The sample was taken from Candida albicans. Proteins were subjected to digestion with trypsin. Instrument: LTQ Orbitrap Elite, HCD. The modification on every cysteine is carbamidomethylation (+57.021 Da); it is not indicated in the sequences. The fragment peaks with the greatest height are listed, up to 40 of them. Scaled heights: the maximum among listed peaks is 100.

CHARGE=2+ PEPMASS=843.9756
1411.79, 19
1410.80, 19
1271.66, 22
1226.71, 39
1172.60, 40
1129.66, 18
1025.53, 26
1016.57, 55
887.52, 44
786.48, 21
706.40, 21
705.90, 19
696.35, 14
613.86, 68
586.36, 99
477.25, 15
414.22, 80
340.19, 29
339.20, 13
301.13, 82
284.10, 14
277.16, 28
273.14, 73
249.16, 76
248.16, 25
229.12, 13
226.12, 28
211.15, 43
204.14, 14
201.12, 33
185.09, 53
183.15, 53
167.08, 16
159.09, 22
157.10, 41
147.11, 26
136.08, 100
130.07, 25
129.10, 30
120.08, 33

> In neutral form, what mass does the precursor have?
In daltons, 1685.937, from (m/z − 1.00728) × 2.

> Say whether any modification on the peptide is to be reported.
No, none to report.

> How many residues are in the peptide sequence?
15 residues.

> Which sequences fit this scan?
YLPSPLETSLPQITK
Reliability: firm

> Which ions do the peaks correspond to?
* 136.08 = imm. Y
* 586.36 = y5
* 249.16 = a2
* 613.86 = y11^2
* 1016.57 = y9
* 183.15 = internal LP-CO
* 185.09 = internal PS
* 887.52 = y8
* 211.15 = internal LP
* 157.10 = internal PS-CO
* 1226.71 = y11
* 201.12 = internal SL
* 129.10 = y1-H2O
* 340.19 = internal PLE
* 277.16 = b2
* 226.12 = internal PQ
* 147.11 = y1
* 248.16 = y2
* 786.48 = y7
* 706.40 = y13^2 isotope
* 1410.80 = y13
* 705.90 = y13^2
* 1129.66 = y10
* 167.08 = internal PS-H2O
* 339.20 = internal LPQ
Probably co-isolated: NWLVFGTGPHVCLGK, 2+, precursor 842.94. Ions: y2 204.14, b2 301.13, b3 414.22, y4 477.25, y10 1025.53, y11 1172.60, y12 1271.66